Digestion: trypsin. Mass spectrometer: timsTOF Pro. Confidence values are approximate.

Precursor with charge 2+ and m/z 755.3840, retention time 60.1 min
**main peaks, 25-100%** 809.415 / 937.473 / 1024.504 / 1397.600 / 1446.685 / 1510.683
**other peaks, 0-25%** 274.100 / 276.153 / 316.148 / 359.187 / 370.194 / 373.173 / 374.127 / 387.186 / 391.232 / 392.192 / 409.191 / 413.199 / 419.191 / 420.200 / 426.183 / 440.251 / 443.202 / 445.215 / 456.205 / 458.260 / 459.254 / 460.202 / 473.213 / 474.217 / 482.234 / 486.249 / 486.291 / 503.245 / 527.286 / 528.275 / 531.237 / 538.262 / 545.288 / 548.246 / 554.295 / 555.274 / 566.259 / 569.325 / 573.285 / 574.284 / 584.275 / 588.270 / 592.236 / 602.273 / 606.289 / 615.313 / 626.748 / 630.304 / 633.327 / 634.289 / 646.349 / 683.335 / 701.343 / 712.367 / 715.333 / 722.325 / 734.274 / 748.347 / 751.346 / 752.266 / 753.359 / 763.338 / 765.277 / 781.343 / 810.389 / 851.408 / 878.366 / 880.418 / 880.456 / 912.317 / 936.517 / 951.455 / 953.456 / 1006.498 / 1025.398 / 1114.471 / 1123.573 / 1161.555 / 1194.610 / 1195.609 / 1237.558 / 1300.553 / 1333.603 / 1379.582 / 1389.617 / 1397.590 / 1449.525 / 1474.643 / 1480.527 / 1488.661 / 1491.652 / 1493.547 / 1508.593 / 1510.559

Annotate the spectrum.
391.232 = y3 +FPK; 554.295 = y4 +Y; 712.367 = y6 +SA; 809.415 = y7 +P; 880.456 = y8 +A; 937.473 = y9 +G; 1024.504 = y10 +S; 1123.573 = y11 +V; 1194.610 = y12 +A; 316.148 = b3 +SDI; 387.186 = b4 +A; 486.249 = b5 +V; 573.285 = b6 +S; 630.304 = b7 +G; 701.343 = b8 +A; 1006.498 = y10-H2O; 555.274 = b6-H2O; 683.335 = b8-H2O; 458.260 = a5; 545.288 = a6; 419.191 = int(PSAY); 566.259 = int(PSAYF)

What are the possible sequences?
1) SDIAVSGAPSAYFPK (confidence 99%)

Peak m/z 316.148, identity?
For m/z 316.148, the assignment is b3: the first 3 residues (SDI), charge 1+.

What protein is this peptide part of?
Si:ch1073-126c3.2 (A0A8C1Z5X8, Cyprinus carpio), residues 163 to 177; number of other genes with the same peptide: 1.

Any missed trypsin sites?
None present.

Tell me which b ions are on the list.
b3, b4, b5, b6, b7 and b8.